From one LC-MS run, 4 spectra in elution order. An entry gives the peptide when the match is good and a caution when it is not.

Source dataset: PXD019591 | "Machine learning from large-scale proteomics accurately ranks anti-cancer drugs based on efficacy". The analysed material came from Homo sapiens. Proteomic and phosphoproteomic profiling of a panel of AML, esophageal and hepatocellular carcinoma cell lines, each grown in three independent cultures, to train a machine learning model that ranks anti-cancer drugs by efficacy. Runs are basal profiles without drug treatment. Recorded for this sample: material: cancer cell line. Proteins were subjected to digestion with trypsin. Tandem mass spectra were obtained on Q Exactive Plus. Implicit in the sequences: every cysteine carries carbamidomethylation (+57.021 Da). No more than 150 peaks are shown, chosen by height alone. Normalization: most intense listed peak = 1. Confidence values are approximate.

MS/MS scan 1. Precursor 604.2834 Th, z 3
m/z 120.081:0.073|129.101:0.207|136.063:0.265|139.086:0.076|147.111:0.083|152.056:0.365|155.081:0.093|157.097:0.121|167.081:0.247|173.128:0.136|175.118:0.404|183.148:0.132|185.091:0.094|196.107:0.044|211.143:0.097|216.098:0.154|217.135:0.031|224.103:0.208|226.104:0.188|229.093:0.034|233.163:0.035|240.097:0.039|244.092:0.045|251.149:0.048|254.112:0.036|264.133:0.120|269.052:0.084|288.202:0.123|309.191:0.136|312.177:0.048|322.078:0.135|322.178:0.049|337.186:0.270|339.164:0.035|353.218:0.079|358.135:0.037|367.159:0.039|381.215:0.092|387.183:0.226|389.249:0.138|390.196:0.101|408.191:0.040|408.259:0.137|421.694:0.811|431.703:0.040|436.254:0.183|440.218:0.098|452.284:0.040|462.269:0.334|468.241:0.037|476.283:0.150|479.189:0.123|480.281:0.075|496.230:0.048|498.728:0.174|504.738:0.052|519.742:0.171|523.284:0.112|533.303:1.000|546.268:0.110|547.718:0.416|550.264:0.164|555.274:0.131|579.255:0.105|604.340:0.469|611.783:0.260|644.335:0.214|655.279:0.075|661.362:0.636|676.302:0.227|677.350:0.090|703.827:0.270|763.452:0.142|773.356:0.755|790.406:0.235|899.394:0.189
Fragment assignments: 175.118 y1 +R; 288.202 y2 +L; 389.249 y3 +T; 476.283 y4 +S; 533.303 y5 +G; 661.362 y6 +Q; 790.406 y7 +E; 269.052 b2 +TS(ph); 479.189 b4 +PL; 644.335 y6-NH3; 322.178 y6-H2O(2+); 381.215 b4-H3PO4; 480.281 b5-H3PO4; 358.135 internal NNE
Leading candidate: TS(ph)PLVSQNNEQGSTLR, more likely than not, 80% / T(ph)SPLVSQNNEQGSTLR, less likely, 15%

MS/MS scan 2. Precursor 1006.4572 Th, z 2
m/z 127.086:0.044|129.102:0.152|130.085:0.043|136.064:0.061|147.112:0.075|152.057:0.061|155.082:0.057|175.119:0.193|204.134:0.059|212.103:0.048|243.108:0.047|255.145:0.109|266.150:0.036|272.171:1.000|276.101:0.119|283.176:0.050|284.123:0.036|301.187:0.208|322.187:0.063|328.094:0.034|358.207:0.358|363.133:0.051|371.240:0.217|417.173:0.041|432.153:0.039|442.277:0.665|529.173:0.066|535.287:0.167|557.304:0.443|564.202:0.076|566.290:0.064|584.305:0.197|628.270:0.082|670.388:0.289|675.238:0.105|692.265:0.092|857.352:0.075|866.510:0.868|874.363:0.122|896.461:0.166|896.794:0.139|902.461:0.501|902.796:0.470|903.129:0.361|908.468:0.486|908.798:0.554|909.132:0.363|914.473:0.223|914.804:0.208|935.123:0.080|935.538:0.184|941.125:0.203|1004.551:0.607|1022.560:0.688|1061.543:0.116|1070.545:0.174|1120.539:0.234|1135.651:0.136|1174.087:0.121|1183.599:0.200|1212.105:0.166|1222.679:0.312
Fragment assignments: 175.119 y1 +R; 272.171 y2 +P; 371.240 y3 +V; 442.277 y4 +A; 557.304 y5 +D; 670.388 y6 +L; 866.510 y8 +PV; 1120.539 y10 +SS(ph); 276.101 b3 +AGM(ox); 363.133 b4 +S; 692.265 b7 +SNQ; 255.145 y2-NH3; 935.538 y9-H3PO4; 1022.560 y10-H3PO4; 1135.651 y11-H3PO4; 1222.679 y12-H3PO4; 212.103 b3-CH4SO; 432.153 b5-H2O; 628.270 b7-CH4SO; 675.238 b7-NH3; 874.363 b9-H2O; 243.108 internal NQ; 417.173 internal SSNQ
Leading candidate: AGM(ox)SSNQSISS(ph)PVLDAVPR, almost certain, 98%

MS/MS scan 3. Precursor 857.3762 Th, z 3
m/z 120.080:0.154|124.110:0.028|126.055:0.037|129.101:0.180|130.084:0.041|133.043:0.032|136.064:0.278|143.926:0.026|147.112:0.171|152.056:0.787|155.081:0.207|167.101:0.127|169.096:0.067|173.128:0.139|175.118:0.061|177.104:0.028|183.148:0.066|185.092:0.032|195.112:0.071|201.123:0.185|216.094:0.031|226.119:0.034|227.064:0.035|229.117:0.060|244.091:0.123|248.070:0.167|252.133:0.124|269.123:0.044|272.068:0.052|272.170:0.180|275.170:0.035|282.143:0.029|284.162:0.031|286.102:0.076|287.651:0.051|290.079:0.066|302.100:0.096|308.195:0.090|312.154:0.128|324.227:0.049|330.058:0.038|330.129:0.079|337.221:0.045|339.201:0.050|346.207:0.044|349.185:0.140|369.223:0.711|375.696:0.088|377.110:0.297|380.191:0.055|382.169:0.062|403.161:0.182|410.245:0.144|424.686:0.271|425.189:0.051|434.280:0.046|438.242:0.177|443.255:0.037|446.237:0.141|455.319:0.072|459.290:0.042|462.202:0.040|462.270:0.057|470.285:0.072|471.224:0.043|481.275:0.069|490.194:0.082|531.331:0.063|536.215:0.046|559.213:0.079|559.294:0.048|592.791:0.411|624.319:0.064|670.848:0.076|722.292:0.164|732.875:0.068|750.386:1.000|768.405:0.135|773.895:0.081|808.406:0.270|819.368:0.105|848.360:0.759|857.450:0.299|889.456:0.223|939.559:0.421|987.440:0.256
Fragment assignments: 175.118 y1 +R; 272.170 y2 +P; 369.223 y3 +P; 536.215 y4 +S(ph); 848.360 y7 +PSQ; 424.686 y7(2+); 248.070 b2 +SC; 377.110 b3 +E; 490.194 b4 +L; 438.242 y4-H3PO4; 750.386 y7-H3PO4; 375.696 y7-H3PO4(2+); 819.368 b7-H2O; 462.202 a4; 330.129 internal DVD; 403.161 internal CEL; 120.080 immonium F; 133.043 immonium C(cam); 425.189 y7(2+) iso1
Leading candidate: SCELFSIIDVDADQEPSQS(ph)PPR, highly likely, 90%

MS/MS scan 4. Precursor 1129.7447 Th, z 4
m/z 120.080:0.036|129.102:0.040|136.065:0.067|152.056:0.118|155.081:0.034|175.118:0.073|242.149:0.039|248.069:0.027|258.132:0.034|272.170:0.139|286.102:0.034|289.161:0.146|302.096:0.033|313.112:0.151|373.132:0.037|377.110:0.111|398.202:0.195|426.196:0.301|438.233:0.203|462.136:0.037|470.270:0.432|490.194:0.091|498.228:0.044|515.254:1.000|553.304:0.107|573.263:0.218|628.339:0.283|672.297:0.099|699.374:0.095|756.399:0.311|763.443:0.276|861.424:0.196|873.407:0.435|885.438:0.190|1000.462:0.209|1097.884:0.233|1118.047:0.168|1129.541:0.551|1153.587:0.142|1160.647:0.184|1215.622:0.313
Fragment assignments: 175.118 y1 +R; 289.161 y2 +N; 515.254 y4 +PE; 258.132 y4(2+); 628.339 y5 +L; 699.374 y6 +A; 756.399 y7 +G; 885.438 y8 +E; 1000.462 y9 +D; 1118.047 y20(2+); 248.069 b2 +SC; 377.110 b3 +E; 490.194 b4 +L; 498.228 y4-NH3; 242.149 internal LQ; 302.096 internal DAD; 373.132 internal DQE; 120.080 immonium F
Leading candidate: SCELFS(ph)IIDVDADQEPSQS(ph)PPRSEAVLQQEDEGALPENR, about even, 55% / SCELFSIIDVDADQEPS(ph)QS(ph)PPRSEAVLQQEDEGALPENR, less likely, 20% / SCELFS(ph)IIDVDADQEPS(ph)QSPPRSEAVLQQEDEGALPENR, less likely, 10%